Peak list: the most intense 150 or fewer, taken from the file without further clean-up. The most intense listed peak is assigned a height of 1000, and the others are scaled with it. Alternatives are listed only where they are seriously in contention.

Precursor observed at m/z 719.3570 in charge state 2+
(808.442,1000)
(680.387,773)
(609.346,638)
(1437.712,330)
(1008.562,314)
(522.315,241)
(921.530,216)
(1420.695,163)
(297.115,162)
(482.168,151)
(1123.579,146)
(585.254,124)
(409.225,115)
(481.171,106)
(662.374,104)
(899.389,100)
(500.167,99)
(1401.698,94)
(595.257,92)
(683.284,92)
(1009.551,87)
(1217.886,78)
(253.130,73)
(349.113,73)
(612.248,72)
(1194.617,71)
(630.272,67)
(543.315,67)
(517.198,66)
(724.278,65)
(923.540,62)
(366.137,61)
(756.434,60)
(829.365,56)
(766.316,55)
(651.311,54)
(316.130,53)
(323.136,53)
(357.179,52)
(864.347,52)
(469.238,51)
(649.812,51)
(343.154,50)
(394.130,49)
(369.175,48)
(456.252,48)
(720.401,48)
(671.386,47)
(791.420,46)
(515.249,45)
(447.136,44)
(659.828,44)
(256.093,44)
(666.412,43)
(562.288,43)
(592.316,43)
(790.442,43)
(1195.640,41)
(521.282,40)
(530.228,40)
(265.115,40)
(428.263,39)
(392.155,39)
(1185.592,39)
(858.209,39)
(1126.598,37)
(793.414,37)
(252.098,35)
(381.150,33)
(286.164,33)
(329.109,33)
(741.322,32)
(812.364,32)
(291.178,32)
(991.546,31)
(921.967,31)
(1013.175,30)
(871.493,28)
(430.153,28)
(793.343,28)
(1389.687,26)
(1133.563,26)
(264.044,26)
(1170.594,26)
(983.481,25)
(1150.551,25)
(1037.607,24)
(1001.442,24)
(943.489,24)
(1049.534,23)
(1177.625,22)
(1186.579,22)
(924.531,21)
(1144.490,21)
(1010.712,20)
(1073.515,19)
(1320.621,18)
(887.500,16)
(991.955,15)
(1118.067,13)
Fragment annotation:
253.130 y2 +PH
409.225 y3 +R
522.315 y4 +L
609.346 y5 +S
680.387 y6 +A
808.442 y7 +Q
921.530 y8 +L
1008.562 y9 +S
1123.579 y10 +D
562.288 y10++
1194.617 y11 +A
430.153 b4
517.198 b5 +S
630.272 b6 +L
829.365 b8 +QA
1185.592 b11 +SLR
592.316 y5-NH3
662.374 y6-H2O
790.442 y7-H2O
791.420 y7-NH3
991.546 y9-NH3
297.115 b3-H2O
500.167 b5-NH3
899.389 b9-NH3
1437.712 parent
428.263 internal ASLR
Top candidate: ENADSLQASLRPH
Match confidence: 99%
Modified residues: none
Formula: C59H96N20O22
Calculated monoisotopic mass: 1436.7008 Da
Precursor error: -0.9 ppm
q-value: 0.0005
Protein match: Apolipoprotein A-IV (APOA4, P06727)
Residues: 170-182
Order not shown by the fragments: E1-N2, P12-H13

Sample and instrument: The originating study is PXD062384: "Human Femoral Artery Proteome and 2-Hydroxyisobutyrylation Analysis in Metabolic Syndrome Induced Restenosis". The biological source of the sample is Homo sapiens. Peptides were generated by digestion with trypsin. Run on timsTOF Pro. Multiply charged fragments may be listed at their singly charged m/z, since the data were charge-deconvoluted.